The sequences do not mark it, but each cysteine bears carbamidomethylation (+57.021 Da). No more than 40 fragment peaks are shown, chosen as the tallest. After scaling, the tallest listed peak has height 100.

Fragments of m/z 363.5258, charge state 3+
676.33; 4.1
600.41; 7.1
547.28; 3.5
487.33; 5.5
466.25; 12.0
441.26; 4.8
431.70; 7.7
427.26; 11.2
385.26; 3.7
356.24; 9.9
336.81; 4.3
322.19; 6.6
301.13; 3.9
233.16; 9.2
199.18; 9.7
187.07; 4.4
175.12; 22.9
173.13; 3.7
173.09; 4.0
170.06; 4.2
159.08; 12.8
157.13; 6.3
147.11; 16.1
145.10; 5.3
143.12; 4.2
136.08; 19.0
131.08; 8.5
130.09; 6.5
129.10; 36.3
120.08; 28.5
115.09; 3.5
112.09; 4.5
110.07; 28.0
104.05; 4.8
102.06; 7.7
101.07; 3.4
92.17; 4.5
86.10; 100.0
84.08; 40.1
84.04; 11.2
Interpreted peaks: 84.04 imm. E-H2O, 84.08 imm. K-NH3, 86.10 imm. L/I, 102.06 imm. E, 112.09 imm. R-NH3, 175.12 y1, 199.18 a2, 431.70 y7++, 547.28 y4, 676.33 y5
Proposed peptides: {"LIDAEDEKR": "99%"}
Molecular formula: C45H77N13O18; Monoisotopic mass: 1087.5510 Da; Matched intensity: 43%; Bond coverage: 4 of 8; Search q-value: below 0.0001; Neutral mass: 1087.556 Da

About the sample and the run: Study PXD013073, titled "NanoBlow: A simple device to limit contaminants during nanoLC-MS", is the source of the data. The origin of the sample is Mus musculus. Digestion was done with trypsin. Note that the data were acquired on Q Exactive with HCD fragmentation.